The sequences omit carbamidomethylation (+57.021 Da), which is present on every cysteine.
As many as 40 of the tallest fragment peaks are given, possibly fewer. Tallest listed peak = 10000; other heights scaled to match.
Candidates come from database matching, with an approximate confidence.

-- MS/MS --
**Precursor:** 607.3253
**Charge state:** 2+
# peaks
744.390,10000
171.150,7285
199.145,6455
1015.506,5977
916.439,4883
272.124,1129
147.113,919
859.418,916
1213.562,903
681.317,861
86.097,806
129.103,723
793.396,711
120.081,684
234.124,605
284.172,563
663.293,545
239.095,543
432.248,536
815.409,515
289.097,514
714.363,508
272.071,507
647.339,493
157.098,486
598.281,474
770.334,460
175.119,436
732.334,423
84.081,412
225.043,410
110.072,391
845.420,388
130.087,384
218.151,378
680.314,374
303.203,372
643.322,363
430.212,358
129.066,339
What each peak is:
147.113  y1
303.203  y3
432.248  y4
647.339  y6
744.390  y7
859.418  y8
430.212  y8²⁺
916.439  y9
1015.506  y10
199.145  b2
129.103  y1-H2O
130.087  y1-NH3
171.150  a2
157.098  internal VG
272.124  internal VGD
598.281  internal PSQEGV
84.081  K-NH3 immonium
Suggested sequence: VVVGDPSQEGVK
Reliability: 99%
Mods: none; Molecular formula: C52H88N14O19; Monoisotopic mass: 1212.6350 Da; Mass error: +0.8 ppm; Share of listed intensity explained: 77%; Backbone bonds with an ion: 8 of 11; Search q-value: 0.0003; Protein's organism: Enterobacter cloacae; Neutral mass: 1212.636 Da

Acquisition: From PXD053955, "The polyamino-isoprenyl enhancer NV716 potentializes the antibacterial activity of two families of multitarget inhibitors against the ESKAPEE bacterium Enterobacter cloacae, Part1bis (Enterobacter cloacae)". The sample was taken from Enterobacter cloacae. The sample: strain: ATCC 23355; material: cell lysate; extract: streptavidin enrichment of click-labelled proteins. The digest was prepared with trypsin. What were the spectra measured on? Q Exactive Plus. The software merged each recognised isotope cluster into one peak at charge 1.